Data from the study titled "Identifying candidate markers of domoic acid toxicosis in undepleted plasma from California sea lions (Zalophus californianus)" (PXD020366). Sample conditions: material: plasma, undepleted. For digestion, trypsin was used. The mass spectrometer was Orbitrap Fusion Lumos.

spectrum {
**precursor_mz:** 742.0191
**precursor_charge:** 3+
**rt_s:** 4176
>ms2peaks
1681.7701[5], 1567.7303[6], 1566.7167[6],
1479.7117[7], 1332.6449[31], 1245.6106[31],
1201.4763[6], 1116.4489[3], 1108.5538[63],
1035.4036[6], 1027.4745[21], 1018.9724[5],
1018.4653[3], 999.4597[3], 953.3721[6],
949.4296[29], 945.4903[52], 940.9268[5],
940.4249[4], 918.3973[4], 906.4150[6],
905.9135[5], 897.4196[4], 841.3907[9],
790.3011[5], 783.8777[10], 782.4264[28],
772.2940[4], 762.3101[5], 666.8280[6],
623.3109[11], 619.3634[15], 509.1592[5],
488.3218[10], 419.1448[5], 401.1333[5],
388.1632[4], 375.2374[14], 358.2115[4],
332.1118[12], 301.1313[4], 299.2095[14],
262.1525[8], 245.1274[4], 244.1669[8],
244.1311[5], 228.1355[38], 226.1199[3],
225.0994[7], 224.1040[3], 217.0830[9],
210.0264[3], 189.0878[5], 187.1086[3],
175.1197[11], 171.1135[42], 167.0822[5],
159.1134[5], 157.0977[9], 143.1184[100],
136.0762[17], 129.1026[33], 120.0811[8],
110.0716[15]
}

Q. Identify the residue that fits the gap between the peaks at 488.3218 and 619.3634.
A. Subtraction gives 131.0416, which matches the residue mass of methionine (M) (131.0405).

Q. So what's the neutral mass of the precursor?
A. Taking the proton mass 1.00728 off the m/z and then multiplying by 3 gives 2223.035 Da.

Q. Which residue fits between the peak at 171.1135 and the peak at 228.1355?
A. Spacing 57.0220 -> glycine (G), residue mass 57.0215.

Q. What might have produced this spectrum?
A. {"AVGVSEDSFSHYYYMILSR": "99%"}

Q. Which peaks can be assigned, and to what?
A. {"Imm-H": 110.0716, "Imm-F": 120.0811, "int VG-CO": 129.1026, "Imm-Y": 136.0762, "a2": 143.1184, "int VG": 157.0977, "int VS-CO": 159.1134, "b2": 171.1135, "y1": 175.1197, "int VS": 187.1086, "int SE-CO": 189.0878, "int SE": 217.0830, "int SH": 225.0994, "int GVS-H2O": 226.1199, "b3": 228.1355, "int GVS": 244.1311, "y2-NH3": 245.1274, "y2": 262.1525, "int HY": 301.1313, "int SED": 332.1118, "y3-NH3": 358.2115, "y3": 375.2374, "int SHY": 388.1632, "int SEDS": 419.1448, "y4": 488.3218, "y5": 619.3634, "y9²⁺": 623.3109, "y10²⁺": 666.8280, "y6": 782.4264, "y12²⁺": 783.8777, "y13²⁺": 841.3907, "y14²⁺": 905.9135, "y14²⁺ iso1": 906.4150, "y15-H2O²⁺": 940.4249, "y15-H2O²⁺ iso1": 940.9268, "y7": 945.4903, "y15²⁺": 949.4296, "y17-H2O²⁺": 1018.4653, "y17-H2O²⁺ iso1": 1018.9724, "y17²⁺": 1027.4745, "y8": 1108.5538, "y9": 1245.6106, "y10": 1332.6449, "y11": 1479.7117, "y13": 1681.7701}

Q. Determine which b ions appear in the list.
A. b2 and b3.

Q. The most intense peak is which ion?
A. Assignment for m/z 143.1184: a2, i.e. the first 2 residues (AV), charge 1+, minus CO.

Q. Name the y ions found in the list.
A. y1, y2, y3, y4, y5, y6, y7, y8, y9, y10, y11, y12, y13, y14, y15 and y17.